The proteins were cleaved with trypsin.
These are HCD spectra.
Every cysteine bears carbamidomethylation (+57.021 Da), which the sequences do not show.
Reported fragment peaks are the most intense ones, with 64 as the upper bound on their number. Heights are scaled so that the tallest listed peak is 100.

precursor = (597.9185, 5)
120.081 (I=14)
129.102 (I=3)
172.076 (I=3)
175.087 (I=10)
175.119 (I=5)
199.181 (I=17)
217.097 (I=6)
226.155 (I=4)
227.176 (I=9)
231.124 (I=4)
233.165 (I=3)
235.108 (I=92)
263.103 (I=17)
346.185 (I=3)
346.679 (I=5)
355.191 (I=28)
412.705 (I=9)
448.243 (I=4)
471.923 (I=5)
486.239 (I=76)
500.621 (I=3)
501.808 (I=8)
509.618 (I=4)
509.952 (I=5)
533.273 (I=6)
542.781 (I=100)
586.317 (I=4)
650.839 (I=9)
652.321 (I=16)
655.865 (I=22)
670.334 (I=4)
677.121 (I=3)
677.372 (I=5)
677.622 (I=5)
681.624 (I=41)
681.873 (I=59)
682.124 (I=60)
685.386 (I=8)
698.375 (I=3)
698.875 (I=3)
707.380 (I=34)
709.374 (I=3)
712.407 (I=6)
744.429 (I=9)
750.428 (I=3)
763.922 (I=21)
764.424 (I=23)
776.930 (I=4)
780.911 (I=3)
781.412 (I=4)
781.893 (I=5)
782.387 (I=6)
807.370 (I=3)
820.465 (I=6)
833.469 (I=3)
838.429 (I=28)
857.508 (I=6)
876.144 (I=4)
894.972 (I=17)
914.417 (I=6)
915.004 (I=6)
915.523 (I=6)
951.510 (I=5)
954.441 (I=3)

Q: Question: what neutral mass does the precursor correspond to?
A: Take the m/z, subtract 1.00728, multiply what remains by 5, and you get 2984.556 Da.

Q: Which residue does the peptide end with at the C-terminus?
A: That is arginine (R).

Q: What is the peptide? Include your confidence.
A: DFPGSYKHPKYLELILLFDQSRYR (confidence 0.99)

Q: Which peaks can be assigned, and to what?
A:
  120.081 imm. F
  175.119 y1
  199.181 internal LI-CO
  226.155 internal PK
  227.176 internal LI
  235.108 a2
  263.103 b2
  346.185 y5-H2O++
  346.679 y5-NH3++
  355.191 y5++
  412.705 y6++
  486.239 y7++
  533.273 internal PGSYK
  542.781 y8++
  655.865 y10++
  670.334 internal PGSYKH
  685.386 y16+++
  709.374 y5
  712.407 y11++
  744.429 internal PKYLEL
  776.930 y12++
  781.893 b13++
  807.370 y6-NH3
  833.469 y13++
  838.429 b14++
  876.144 y21+++
  894.972 b15++
  914.417 b8-H2O
  915.004 y14++
  951.510 b16++
  954.441 y7-NH3

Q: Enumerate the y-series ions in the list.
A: y1, y5, y6, y7, y8, y10, y11, y12, y13, y14, y16 and y21.